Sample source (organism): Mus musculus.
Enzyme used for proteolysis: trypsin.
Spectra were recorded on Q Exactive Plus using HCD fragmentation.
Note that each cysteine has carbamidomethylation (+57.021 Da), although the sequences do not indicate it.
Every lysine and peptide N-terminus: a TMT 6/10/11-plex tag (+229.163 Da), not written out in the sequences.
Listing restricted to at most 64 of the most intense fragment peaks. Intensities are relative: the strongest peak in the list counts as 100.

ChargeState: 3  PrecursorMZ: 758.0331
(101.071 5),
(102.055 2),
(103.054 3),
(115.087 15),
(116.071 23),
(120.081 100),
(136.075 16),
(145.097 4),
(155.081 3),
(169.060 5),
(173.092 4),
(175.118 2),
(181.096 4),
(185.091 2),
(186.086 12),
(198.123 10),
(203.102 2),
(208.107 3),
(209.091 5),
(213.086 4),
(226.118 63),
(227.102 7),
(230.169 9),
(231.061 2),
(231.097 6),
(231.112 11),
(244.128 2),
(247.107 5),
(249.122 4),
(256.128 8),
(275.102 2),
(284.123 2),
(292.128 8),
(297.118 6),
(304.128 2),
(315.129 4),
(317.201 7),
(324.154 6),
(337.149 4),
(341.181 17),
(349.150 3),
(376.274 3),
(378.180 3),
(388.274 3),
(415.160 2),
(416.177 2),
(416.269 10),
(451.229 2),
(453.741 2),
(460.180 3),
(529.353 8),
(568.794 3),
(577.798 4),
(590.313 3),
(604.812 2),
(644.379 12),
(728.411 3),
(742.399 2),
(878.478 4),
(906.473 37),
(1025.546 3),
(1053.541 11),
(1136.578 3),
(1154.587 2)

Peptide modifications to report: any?
No reportable modification.

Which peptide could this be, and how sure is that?
1) SVLDDFFTATEGQYQPQP	secure, 99%

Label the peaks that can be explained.
  101.071 Imm-Q
  102.055 Imm-E
  116.071 y1
  120.081 Imm-F
  136.075 Imm-Y
  145.097 internal TA-CO
  155.081 internal TA-H2O
  173.092 internal TA
  186.086 internal GQ
  203.102 internal TE-CO
  213.086 internal TE-H2O
  226.118 y2-H2O
  227.102 y2-NH3
  230.169 intact tag
  231.061 internal DD
  231.097 internal TE
  231.112 internal FT-H2O
  244.128 y2
  249.122 internal FT
  292.128 internal QY
  297.118 internal EGQ-H2O
  315.129 internal EGQ
  317.201 b1
  324.154 y3-NH3
  341.181 y3
  349.150 internal GQY
  388.274 a2
  416.177 internal TEGQ
  416.269 b2
  451.229 y4-H2O
  529.353 b3
  644.379 b4
  878.478 a6
  906.473 b6
  1025.546 a7
  1053.541 b7
  1136.578 b8-H2O
  1154.587 b8

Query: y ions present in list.
y1, y2 and y3.

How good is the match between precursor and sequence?
Calculation gives m/z 758.0372, hence an error of -5.4 ppm.